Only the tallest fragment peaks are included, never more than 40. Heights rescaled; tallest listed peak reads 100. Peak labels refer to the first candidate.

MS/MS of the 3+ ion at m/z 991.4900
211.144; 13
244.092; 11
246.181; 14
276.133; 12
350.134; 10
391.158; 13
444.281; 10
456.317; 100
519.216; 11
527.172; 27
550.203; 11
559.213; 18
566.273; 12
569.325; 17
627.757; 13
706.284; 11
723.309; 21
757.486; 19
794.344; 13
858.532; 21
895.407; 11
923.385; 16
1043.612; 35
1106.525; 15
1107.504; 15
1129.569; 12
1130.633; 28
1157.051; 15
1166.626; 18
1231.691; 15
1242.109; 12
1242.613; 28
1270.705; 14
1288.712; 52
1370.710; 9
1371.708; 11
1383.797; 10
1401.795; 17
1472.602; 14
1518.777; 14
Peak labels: y(2) +VK at 246.181, y(4) +PL at 456.317, y(7) +STL at 757.486, y(8) +T at 858.532, y(10) +GQ at 1043.612, y(11) +S at 1130.633, y(12) +T at 1231.691, y(13) +G at 1288.712, y(14) +L at 1401.795, b(2) +QD at 244.092, b(3) +F at 391.158, b(4) +Q at 519.216, b(6) +GF at 723.309, b(7) +A at 794.344, b(8) +E at 923.385, b(13) at 1472.602, y(13)-H2O at 1270.705, y(14)-H2O at 1383.797, b(5)-NH3 at 559.213, b(6)-NH3 at 706.284, internal LP at 211.144, internal FQ at 276.133
Candidate peptides:
* QDFQGFAETTM[Oxidation]AEVLGTSGQTSTLPLVK (confidence 99%)
PTMs: oxidation on M11 | Theoretical neutral mass: 2971.4485 Da | Error: -0.1 ppm | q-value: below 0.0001 | Organism: Ectocarpus siliculosus | Neutral mass: 2971.448 Da

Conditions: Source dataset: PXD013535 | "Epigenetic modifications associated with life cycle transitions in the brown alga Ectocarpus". Derived from Ectocarpus siliculosus. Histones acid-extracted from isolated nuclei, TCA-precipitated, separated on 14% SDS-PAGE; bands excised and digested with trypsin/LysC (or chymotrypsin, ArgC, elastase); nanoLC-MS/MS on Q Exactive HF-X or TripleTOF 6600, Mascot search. The sample: strain: Ec32; material: histones from isolated nuclei; extract: acid-extracted histones, SDS-PAGE gel band, protease digest. The proteins had been digested by trypsin. Measured on Q Exactive HF-X (HCD).